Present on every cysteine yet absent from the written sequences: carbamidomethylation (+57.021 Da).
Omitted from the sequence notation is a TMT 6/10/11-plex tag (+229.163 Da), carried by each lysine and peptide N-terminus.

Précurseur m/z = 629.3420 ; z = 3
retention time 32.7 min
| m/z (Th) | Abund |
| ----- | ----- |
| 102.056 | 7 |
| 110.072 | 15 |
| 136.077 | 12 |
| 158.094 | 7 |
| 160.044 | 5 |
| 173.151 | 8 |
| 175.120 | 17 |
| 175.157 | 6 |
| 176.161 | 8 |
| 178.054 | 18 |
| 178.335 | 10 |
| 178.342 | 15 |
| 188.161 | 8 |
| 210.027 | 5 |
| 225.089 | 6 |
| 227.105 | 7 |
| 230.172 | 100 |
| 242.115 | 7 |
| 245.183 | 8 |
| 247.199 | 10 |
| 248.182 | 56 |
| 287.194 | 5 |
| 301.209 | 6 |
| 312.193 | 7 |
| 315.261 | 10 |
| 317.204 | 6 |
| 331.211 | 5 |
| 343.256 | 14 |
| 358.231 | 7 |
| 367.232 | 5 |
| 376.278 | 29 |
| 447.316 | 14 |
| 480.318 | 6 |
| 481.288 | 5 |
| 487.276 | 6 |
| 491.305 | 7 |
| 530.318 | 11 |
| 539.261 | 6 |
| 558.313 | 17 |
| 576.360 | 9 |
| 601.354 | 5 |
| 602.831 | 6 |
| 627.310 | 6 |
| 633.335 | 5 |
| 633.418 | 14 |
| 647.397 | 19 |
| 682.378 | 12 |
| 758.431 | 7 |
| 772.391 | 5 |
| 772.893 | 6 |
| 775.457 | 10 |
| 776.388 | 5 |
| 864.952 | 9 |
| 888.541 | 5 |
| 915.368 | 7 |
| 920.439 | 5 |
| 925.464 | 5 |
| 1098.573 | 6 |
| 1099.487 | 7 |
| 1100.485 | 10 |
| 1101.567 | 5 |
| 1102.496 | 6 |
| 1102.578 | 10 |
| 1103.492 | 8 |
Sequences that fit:
#1 LHSDQDRGDGSLK (99%)
PTMs: only the fixed ones; Elemental formula: C73[13C]8H134N22[15N]2O27; Matched intensity: 35%; Residues the ladder does not order: S3-D4, Q5-D6, R7-D9, G10-S11
Ions assigned: 376.278 = y1 | 245.183 = y2++ | 633.418 = y4 | 481.288 = y7++ | 602.831 = y9++ | 772.391 = y12++ | 343.256 = b1 | 480.318 = b2 | 682.378 = b4 | 925.464 = b6 | 627.310 = b9++ | 315.261 = a1 | 110.072 = immonium H | 230.172 = intact tag | 772.893 = y12++ iso1

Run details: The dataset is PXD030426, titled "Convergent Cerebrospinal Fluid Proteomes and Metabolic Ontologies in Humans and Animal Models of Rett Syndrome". Organisms in this study: Homo sapiens and Rattus norvegicus. Proteins were cut into peptides with trypsin. MS2 spectra: HCD, acquired on Orbitrap Fusion Lumos.